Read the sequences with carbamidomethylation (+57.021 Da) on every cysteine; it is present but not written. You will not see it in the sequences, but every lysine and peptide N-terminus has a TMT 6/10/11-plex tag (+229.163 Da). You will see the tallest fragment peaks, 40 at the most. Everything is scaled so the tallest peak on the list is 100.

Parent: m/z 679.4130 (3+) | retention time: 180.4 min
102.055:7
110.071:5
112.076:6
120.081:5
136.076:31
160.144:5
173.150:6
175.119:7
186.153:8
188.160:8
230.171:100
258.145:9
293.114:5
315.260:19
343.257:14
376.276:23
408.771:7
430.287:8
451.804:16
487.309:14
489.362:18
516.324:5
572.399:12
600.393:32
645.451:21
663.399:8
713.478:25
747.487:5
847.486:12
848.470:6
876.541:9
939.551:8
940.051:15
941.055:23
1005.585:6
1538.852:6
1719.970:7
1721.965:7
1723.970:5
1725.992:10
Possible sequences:
1) ISGLIYEETRGVLK (99%)
Mods: only the fixed ones | Precursor error: +4.3 ppm | Neutral mass: 2035.217 Da | Residues the ladder does not order: T9-R10, G11-V12
Annotated peaks: {"y1": 376.28, "y2": 489.36, "y4": 645.45, "y6^2": 451.80, "y7^2": 516.32, "y13^2": 847.49, "b1": 343.26, "b2": 430.29, "b3": 487.31, "b4": 600.39, "b5": 713.48, "b6": 876.54, "b7": 1005.59, "a1": 315.26, "a4": 572.40, "internal-SGL": 258.15, "internal-YE": 293.11, "E immonium": 102.06, "Y immonium": 136.08, "cleaved tag": 230.17}

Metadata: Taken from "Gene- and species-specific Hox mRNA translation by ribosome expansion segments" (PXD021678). The sample material stems from Mus musculus. Experimental condition: strain: C3H/10T1/2; material: cell lysate; extract: 4xS1m aptamer RNA pulldown, RNase A eluate. Digest: trypsin. Data were collected with HCD fragmentation on LTQ Orbitrap Elite.